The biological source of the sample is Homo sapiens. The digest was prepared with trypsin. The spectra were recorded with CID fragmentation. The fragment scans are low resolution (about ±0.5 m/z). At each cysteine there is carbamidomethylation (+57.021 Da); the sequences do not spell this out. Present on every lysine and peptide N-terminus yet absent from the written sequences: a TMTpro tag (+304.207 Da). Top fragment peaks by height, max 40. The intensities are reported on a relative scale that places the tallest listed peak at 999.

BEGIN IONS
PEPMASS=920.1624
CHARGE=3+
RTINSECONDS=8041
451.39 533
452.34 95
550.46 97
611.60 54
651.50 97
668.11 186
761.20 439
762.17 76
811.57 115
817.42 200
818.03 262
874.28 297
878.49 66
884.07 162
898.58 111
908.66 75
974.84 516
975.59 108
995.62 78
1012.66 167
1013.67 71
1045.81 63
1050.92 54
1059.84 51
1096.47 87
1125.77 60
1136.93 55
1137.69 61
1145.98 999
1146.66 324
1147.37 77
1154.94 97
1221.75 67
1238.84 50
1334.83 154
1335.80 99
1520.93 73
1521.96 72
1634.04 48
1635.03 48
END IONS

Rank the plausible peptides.
ITENASDADLWLLNSCTVK
Confidence in the match: 99%

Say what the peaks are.
- y1, 451.39
- y1 M+1, 452.34
- y2, 550.46
- b9²⁺, 611.60
- y3, 651.50
- b10²⁺, 668.11
- b11²⁺, 761.20
- y4, 811.57
- b12²⁺, 817.42
- b13²⁺, 874.28
- y5, 898.58
- b15²⁺, 974.84
- y6-NH3, 995.62
- y6, 1012.66
- y6 M+1, 1013.67
- b16-H2O²⁺, 1045.81
- y7, 1125.77
- b18-H2O²⁺, 1145.98
- b18²⁺, 1154.94
- y8, 1238.84
- b10, 1334.83
- b10 M+1, 1335.80
- b12, 1634.04
- b12 M+1, 1635.03

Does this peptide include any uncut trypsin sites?
None present.